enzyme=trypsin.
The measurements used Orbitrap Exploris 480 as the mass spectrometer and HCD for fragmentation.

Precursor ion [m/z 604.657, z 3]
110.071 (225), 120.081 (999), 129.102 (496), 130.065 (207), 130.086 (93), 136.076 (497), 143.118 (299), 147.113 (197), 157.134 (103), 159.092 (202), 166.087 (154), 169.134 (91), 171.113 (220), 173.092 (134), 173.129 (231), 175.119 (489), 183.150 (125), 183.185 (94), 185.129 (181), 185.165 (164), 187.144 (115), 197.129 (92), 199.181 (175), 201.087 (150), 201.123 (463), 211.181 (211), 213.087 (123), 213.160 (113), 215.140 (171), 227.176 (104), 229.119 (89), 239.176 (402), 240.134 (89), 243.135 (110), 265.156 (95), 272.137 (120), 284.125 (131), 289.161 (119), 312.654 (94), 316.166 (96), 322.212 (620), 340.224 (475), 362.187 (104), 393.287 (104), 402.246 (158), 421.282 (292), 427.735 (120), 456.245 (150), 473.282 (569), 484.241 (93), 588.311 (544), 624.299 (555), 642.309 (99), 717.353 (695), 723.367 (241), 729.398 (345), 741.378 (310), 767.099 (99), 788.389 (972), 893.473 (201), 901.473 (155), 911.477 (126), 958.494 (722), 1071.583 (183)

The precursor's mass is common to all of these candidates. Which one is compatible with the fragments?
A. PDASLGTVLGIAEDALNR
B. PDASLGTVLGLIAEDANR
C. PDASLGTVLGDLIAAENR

A, sequence PDASLGTVLGIAEDALNR. Ion matches (b and y): 16 for A, 12 for B and 11 for C.

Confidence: firm
Ion assignments:
  143.118 int(LG-CO)
  157.134 int(IA-CO)
  171.113 int(LG)
  173.092 int(AE-CO)
  173.129 int(SL-CO)
  175.119 y1
  185.129 int(IA)
  185.165 int(VL-CO)
  201.087 int(AE)
  201.123 int(SL)
  213.087 b2
  213.160 int(VL)
  272.137 y2-NH3
  284.125 b3
  289.161 y2
  402.246 y3
  456.245 a5
  473.282 y4
  484.241 b5
  588.311 y5
  624.299 b7-H2O
  642.309 b7
  717.353 y6
  723.367 b8-H2O
  741.378 b8
  788.389 y7
  893.473 b10-H2O
  901.473 y8
  911.477 b10
  958.494 y9
  1071.583 y10